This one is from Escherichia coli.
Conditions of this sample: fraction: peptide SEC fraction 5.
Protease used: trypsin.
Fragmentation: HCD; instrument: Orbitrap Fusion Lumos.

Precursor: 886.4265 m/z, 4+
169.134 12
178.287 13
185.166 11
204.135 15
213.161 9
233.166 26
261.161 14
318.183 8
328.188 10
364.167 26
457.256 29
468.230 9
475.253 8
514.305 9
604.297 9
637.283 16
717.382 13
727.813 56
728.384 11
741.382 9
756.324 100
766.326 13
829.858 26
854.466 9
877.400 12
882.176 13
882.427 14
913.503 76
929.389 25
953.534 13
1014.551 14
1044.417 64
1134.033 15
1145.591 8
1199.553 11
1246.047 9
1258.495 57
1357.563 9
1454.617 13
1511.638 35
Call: LVDVAQDLVVTEDDC[Carbamidomethyl]GTHEGIMMTPVIEGGDVK
P(correct): 90%
Modifications: carbamidomethylation on C15; Elemental formula: C149H244N38O55S3; Calculated monoisotopic mass: 3541.6626 Da; Precursor error: +4.0 ppm; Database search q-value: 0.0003; Protein: DNA-directed RNA polymerase subunit beta' (rpoC, P0A8T8); Protein positions: 800-832; Neutral mass: 3541.677 Da; Order not fixed by the main ion series: L1-V2, V4-D7, T11-I21, P25-V26, G29-K33
Annotation:
169.134 12 ?
178.287 13 ?
185.166 11 a2
204.135 15 ?
213.161 9 b2
233.166 26 ?
261.161 14 ?
318.183 8 ?
328.188 10 b3
364.167 26 ?
457.256 29 y9 2+
468.230 9 ?
475.253 8 y5
514.305 9 ?
604.297 9 y6
637.283 16 ?
717.382 13 y7
727.813 56 ?
728.384 11 ?
741.382 9 b7
756.324 100 ?
766.326 13 ?
829.858 26 ?
854.466 9 b8
877.400 12 ?
882.176 13 p-NH3 4+
882.427 14 p-NH3 4+ iso1
913.503 76 y9
929.389 25 ?
953.534 13 b9
1014.551 14 y10
1044.417 64 ?
1134.033 15 b21 2+
1145.591 8 y11
1199.553 11 b22 2+
1246.047 9 y23 2+
1258.495 57 ?
1357.563 9 ?
1454.617 13 ?
1511.638 35 ?